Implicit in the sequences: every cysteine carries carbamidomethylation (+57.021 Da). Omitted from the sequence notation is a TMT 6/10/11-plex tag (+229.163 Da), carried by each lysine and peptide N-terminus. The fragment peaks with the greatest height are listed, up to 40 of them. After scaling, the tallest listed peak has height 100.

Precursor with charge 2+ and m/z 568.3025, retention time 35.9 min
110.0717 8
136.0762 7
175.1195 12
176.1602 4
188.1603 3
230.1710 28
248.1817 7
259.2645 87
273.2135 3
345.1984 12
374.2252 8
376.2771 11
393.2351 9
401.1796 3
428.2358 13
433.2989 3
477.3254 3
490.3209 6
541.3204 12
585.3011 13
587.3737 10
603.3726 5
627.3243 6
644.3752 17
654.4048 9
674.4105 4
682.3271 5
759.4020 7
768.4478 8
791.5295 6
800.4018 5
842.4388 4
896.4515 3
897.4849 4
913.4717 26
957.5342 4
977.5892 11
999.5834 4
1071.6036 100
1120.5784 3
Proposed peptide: M(ox)DLLNER, probability 0.90
Calculated monoisotopic mass: 1134.5906 Da; Error: -0.1 ppm; Matched intensity: 23%; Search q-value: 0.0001; From protein: Probable NADH-dependent flavin oxidoreductase YqiG (yqiG, P54524); Organism: Bacillus subtilis; Neutral mass: 1134.590 Da; Residues the ladder does not order: L3-E6
What each peak is:
y1 175.12
intact tag 230.17
y3-NH3 401.18
b2-CH4SO 428.24
b3-CH4SO 541.32
y5 644.38
b4-CH4SO 654.40
y6 759.40
b5-CH4SO 768.45
b6-CH4SO 897.48

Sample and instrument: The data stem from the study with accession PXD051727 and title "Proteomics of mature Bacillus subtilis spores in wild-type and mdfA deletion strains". The sample material stems from Bacillus subtilis PY79. Experimental condition: strain: PY79; material: mature spores; extract: high pH reversed-phase peptide fraction; fraction: 3. Cleavage enzyme: trypsin. Recorded on Orbitrap Fusion.